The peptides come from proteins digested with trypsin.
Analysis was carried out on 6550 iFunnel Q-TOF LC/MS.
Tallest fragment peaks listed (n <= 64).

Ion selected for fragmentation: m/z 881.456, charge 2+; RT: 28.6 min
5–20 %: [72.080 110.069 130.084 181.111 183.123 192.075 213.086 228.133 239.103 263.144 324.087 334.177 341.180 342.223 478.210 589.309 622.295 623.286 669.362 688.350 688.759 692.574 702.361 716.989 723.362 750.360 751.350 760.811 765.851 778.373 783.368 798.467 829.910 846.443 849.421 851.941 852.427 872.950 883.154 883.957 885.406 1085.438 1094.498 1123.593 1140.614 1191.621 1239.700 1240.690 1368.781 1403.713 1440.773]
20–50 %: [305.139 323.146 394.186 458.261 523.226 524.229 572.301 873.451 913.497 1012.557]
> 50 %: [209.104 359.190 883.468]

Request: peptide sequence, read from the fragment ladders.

Charge 2+ and m/z 881.456 put the neutral mass of the precursor at 1760.897 Da.

y series, read from the C-terminus, starting from water plus a proton (19.018):
y 359.190: +340.172 = an unread stretch
y 458.261: +99.071 = V
y 572.301: +114.040 = N
y 798.467: +226.166 = perhaps L/I + L/I
y 913.497: +115.030 = D
y 1012.557: +99.060 = V
y 1140.614: +128.057 = Q
y 1239.700: +99.086 = V
From the last y ion to the whole peptide (MH+): 522.20 = an unread stretch

Series: b; read from: N-terminus; start: a proton (1.007):
b2 209.104: +208.097 = tentatively A + H, order unknown
b3 323.146: +114.042 = N
b4 394.186: +71.040 = A
b5 523.226: +129.040 = E
b6 622.295: +99.069 = V
b7 750.360: +128.065 = Q
b8 849.421: +99.061 = V
b 1403.713: +554.292 = an unread stretch
What is left from the last b ion to MH+ less water: 340.18 = an unread stretch

So far the sequence reads (208.097 Da)NAEVQVD(226.166 Da)NV(340.172 Da), with masses in place of the unread parts.

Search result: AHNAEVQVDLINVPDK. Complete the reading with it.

208.097 Da is AH, whose residues add up to 208.096.
226.166 Da is LI, whose residues add up to 226.168.
340.172 Da is PDK, whose residues add up to 340.175.
Total: 1760.906 Da calculated, 1760.897 Da from the precursor.

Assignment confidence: firm, 99%
Fragment assignments: 359.190 [y3 +PDK] | 458.261 [y4 +V] | 572.301 [y5 +N] | 798.467 [y7 +LI] | 913.497 [y8 +D] | 1012.557 [y9 +V] | 1140.614 [y10 +Q] | 1239.700 [y11 +V] | 209.104 [b2 +AH] | 323.146 [b3 +N] | 394.186 [b4 +A] | 523.226 [b5 +E] | 622.295 [b6 +V] | 750.360 [b7 +Q] | 849.421 [b8 +V] | 1403.713 [b13] | 702.361 [b13 2+] | 130.084 [y1-NH3] | 341.180 [y3-H2O] | 1123.593 [y10-NH3] | 305.139 [b3-H2O] | 181.111 [a2] | 872.950 [p-NH3 2+] | 213.086 [int. PD] | 228.133 [int. VQ] | 72.080 [V immonium] | 110.069 [H immonium]